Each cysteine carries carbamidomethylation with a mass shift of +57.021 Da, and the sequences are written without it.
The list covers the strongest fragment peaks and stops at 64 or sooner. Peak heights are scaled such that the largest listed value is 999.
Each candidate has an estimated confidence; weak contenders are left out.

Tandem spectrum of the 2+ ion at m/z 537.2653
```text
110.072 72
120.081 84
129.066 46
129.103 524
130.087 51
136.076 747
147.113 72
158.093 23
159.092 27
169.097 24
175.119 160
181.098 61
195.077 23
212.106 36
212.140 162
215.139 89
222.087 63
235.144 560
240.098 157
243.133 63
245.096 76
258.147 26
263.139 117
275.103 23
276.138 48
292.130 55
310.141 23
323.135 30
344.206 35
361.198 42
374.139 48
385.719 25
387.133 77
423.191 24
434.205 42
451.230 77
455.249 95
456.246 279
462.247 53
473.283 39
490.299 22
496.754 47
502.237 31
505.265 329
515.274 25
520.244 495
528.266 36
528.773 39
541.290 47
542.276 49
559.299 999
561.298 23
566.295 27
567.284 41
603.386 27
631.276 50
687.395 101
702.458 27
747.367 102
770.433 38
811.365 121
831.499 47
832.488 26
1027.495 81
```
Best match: (pyro)-QQM(ox)KPTWR [99%]
Elemental formula: C47H72N14O13S
Precursor mass error: +3.4 ppm
Matched intensity: 32%
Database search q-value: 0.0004
Protein match: Xaa-Arg dipeptidase (PM20D2, Q8IYS1)
Position in protein: 243-250
Protein's organism: Homo sapiens
Precursor neutral mass: 1072.516 Da
Fragment annotation:
- 158.093: y(1)-NH3
- 159.092: imm(W)
- 175.119: y(1)
- 212.106: a(2)
- 222.087: b(2)-H2O
- 240.098: b(2)
- 323.135: b(3)-CH4SO
- 361.198: y(2)
- 387.133: b(3)
- 451.230: b(4)-CH4SO
- 462.247: y(3)
- 505.265: p-CH4SO++
- 541.290: y(4)-H2O
- 542.276: y(4)-NH3
- 559.299: y(4)
- 687.395: y(5)
- 770.433: y(6)-CH4SO

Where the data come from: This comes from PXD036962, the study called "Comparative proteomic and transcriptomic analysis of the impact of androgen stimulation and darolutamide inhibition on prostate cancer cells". The sample is from Homo sapiens. Conditions of this sample: strain: VCaP; material: prostate cancer cell line. The protein sample was treated with trypsin for digestion. Instrument = Q Exactive Plus; fragmentation = HCD.